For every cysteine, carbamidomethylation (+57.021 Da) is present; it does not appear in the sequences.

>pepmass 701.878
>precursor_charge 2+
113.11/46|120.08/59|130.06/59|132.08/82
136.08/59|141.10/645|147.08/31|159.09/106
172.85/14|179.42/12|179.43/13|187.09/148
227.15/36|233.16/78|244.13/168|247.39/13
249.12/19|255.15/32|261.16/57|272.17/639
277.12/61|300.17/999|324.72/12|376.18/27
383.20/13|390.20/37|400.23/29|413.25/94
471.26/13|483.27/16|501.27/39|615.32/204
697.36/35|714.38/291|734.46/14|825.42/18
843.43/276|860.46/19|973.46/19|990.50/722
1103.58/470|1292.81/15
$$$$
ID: IWIFEVNTRPQ
Estimated confidence: 99%
Modifications: none
Theoretical neutral mass: 1401.7405 Da
Matched intensity: 78%
Backbone bonds with an ion: 9 of 10
Precursor neutral mass: 1401.741 Da
Annotation: 147.08 [y1], 244.13 [y2], 400.23 [y3], 501.27 [y4], 615.32 [y5], 714.38 [y6], 843.43 [y7], 990.50 [y8], 1103.58 [y9], 300.17 [b2], 413.25 [b3], 383.20 [y3-NH3], 697.36 [y6-NH3], 825.42 [y7-H2O], 272.17 [a2], 233.16 [int(IF-CO)], 249.12 [int(FE-CO)], 261.16 [int(IF)], 277.12 [int(FE)], 376.18 [int(FEV)], 390.20 [int(IFE)], 120.08 [imm(F)], 159.09 [imm(W)]

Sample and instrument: Protein cleavage by trypsin. Recorded on Q Exactive. Fragment m/z values are singly charged equivalents where a charge could be assigned, and as recorded otherwise.